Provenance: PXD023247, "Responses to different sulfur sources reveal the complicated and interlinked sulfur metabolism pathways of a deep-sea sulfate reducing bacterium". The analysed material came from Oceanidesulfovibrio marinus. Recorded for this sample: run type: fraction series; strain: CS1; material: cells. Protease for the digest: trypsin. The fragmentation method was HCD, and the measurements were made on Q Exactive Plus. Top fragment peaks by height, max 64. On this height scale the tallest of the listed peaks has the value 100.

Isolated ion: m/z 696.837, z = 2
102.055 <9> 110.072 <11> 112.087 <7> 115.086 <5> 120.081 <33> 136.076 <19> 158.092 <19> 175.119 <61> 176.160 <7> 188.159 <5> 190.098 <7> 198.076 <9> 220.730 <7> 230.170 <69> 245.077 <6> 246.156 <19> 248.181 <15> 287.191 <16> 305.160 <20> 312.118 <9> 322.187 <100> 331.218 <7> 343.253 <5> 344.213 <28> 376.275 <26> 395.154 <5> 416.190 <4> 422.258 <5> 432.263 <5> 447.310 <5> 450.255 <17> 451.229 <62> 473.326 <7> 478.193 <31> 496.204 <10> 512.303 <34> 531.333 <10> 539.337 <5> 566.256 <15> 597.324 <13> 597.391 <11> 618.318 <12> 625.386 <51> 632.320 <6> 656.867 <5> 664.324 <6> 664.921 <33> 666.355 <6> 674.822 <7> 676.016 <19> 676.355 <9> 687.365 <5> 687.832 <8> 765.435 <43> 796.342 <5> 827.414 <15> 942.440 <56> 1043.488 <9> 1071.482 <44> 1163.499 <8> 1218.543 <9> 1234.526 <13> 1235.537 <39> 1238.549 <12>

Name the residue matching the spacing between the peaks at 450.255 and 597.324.
The observed gap, 147.069, agrees with the residue mass of phenylalanine (F), 147.068.

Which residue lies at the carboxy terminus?
R (arginine).

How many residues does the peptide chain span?
9 residues in total.

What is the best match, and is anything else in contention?
[+229.1629]-GYFTEDEFR 99%

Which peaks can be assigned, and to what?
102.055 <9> [imm(E)] 110.072 <11> [unknown] 112.087 <7> [imm(R-NH3)] 115.086 <5> [unknown] 120.081 <33> [imm(F)] 136.076 <19> [imm(Y)] 158.092 <19> [y(1)-NH3] 175.119 <61> [y(1)] 176.160 <7> [unknown] 188.159 <5> [unknown] 190.098 <7> [unknown] 198.076 <9> [unknown] 220.730 <7> [unknown] 230.170 <69> [intact tag] 245.077 <6> [internal-ED] 246.156 <19> [unknown] 248.181 <15> [unknown] 287.191 <16> [b(1)] 305.160 <20> [y(2)-NH3] 312.118 <9> [unknown] 322.187 <100> [y(2)] 331.218 <7> [unknown] 343.253 <5> [unknown] 344.213 <28> [unknown] 376.275 <26> [unknown] 395.154 <5> [unknown] 416.190 <4> [unknown] 422.258 <5> [a(2)] 432.263 <5> [unknown] 447.310 <5> [unknown] 450.255 <17> [b(2)] 451.229 <62> [y(3)] 473.326 <7> [unknown] 478.193 <31> [unknown] 496.204 <10> [unknown] 512.303 <34> [unknown] 531.333 <10> [unknown] 539.337 <5> [unknown] 566.256 <15> [y(4)] 597.324 <13> [b(3)] 597.391 <11> [unknown] 618.318 <12> [unknown] 625.386 <51> [unknown] 632.320 <6> [unknown] 656.867 <5> [unknown] 664.324 <6> [unknown] 664.921 <33> [unknown] 666.355 <6> [unknown] 674.822 <7> [unknown] 676.016 <19> [unknown] 676.355 <9> [unknown] 687.365 <5> [unknown] 687.832 <8> [parent-H2O++] 765.435 <43> [unknown] 796.342 <5> [y(6)] 827.414 <15> [b(5)] 942.440 <56> [b(6)] 1043.488 <9> [a(7)] 1071.482 <44> [b(7)] 1163.499 <8> [unknown] 1218.543 <9> [b(8)] 1234.526 <13> [unknown] 1235.537 <39> [unknown] 1238.549 <12> [unknown]

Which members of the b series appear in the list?
b1, b2, b3, b5, b6, b7 and b8.

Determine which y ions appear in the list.
y1, y2, y3, y4 and y6.

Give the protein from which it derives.
D,D-heptose 1,7-bisphosphate phosphatase (DQK91_05100, A0A6P1ZKB3), residues 337 to 345; the same sequence is also encoded elsewhere (other genes: 1).